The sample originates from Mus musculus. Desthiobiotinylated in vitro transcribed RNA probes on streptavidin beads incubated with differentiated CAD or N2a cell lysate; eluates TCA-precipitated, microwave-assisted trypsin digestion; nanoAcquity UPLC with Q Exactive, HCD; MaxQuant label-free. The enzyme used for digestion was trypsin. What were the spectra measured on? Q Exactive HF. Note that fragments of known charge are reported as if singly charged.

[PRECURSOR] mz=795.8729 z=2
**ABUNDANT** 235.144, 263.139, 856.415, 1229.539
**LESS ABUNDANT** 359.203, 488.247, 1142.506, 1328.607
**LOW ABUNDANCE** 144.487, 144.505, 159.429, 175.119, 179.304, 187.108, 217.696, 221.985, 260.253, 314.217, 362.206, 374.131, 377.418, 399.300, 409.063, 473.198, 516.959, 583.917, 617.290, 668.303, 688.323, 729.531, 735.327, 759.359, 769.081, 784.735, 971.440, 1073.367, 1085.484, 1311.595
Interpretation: YVVSGNDPAAEEPSR
Estimated probability: 99%
PTMs: none
Calculated mass: 1589.7322 Da
Precursor mass error: -0.6 ppm
Explained intensity: 92%
Bond coverage: 12 of 14
Source protein: Microtubule-associated protein 1B (Map1b, P14873)
Position in protein: 2381-2395
Measured neutral mass: 1589.731 Da
Peptide ends: one end was not made by the enzyme
Labelled peaks: 175.119 y1; 187.108 int(VS); 235.144 a2; 263.139 b2; 359.203 y3; 362.206 b3; 374.131 int(SGND); 488.247 y4; 617.290 y5; 688.323 y6; 735.327 b7; 759.359 y7; 856.415 y8; 971.440 y9; 1085.484 y10; 1142.506 y11; 1229.539 y12; 1311.595 b13-H2O; 1328.607 y13